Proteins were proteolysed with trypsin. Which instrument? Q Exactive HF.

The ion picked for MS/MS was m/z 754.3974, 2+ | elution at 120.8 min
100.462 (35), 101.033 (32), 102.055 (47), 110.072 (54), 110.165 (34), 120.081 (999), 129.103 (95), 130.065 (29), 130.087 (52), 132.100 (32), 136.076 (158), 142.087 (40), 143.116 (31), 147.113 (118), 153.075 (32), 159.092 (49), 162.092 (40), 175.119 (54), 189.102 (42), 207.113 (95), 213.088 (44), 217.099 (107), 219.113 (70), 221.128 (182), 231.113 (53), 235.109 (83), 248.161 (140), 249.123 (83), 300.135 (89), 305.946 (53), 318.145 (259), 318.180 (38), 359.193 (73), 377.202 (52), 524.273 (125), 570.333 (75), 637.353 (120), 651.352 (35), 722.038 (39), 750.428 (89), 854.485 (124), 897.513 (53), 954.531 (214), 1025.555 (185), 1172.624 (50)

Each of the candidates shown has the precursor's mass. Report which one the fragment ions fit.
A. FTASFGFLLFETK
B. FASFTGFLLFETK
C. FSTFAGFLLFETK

C, namely FSTFAGFLLFETK.

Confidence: very high
Fragment annotation: F immonium at 120.081, b3-H2O at 318.145, y8 at 954.531, y9 at 1025.555, internal TF-CO at 221.128, y2 at 248.161, y4 at 524.273, y5 at 637.353, y1 at 147.113, b2-H2O at 217.099, y1-H2O at 129.103, a2 at 207.113, y6 at 750.428, b2 at 235.109, internal TF at 249.123, y3-H2O at 359.193, internal FA at 219.113, internal TF-H2O at 231.113, y7 at 897.513, y1-NH3 at 130.087, y3 at 377.202, y10 at 1172.624, E immonium at 102.055, internal GFL at 318.180